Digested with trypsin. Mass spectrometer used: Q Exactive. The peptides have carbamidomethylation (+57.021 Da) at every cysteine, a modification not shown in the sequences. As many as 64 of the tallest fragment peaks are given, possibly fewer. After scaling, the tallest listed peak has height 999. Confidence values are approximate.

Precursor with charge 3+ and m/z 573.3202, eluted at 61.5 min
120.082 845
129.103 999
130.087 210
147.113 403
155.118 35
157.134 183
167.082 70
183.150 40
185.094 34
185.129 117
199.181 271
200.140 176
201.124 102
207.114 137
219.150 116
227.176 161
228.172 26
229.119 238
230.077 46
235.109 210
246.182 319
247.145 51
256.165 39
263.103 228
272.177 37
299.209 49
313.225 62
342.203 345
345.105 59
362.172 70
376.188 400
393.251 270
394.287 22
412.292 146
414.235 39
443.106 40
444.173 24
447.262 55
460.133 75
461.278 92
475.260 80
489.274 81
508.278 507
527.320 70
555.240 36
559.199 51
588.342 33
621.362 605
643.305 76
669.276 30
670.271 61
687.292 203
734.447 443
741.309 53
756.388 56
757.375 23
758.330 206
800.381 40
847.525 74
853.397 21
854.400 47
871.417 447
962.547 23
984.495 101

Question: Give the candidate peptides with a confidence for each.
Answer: IAKVDNDDLLIDFVK
Certainty: 99%

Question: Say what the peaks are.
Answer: 147.113: y1, 246.182: y2, 393.251: y3, 508.278: y4, 621.362: y5, 734.447: y6, 847.525: y7, 185.129: b2, 313.225: b3, 412.292: b4, 527.320: b5, 756.388: b7, 871.417: b8, 984.495: b9, 129.103: y1-H2O, 130.087: y1-NH3, 228.172: y2-H2O, 157.134: a2, 199.181: internal LL-CO, 200.140: internal AK, 201.124: internal DL-CO, 219.150: internal FV-CO, 227.176: internal LL, 229.119: internal DL, 230.077: internal DN, 235.109: internal DF-CO, 247.145: internal FV, 263.103: internal DF, 299.209: internal AKV, 342.203: internal DLL, 345.105: internal DND, 362.172: internal DFV, 376.188: internal IDF, 414.235: internal AKVD, 444.173: internal VDND, 460.133: internal DNDD, 489.274: internal LIDF, 120.082: imm F

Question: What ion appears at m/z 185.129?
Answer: At m/z 185.129 the ion is b2, which denotes the first 2 residues (IA), charge 1+.

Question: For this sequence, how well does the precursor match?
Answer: Calculated m/z 573.3172 implies an error of +5.2 ppm.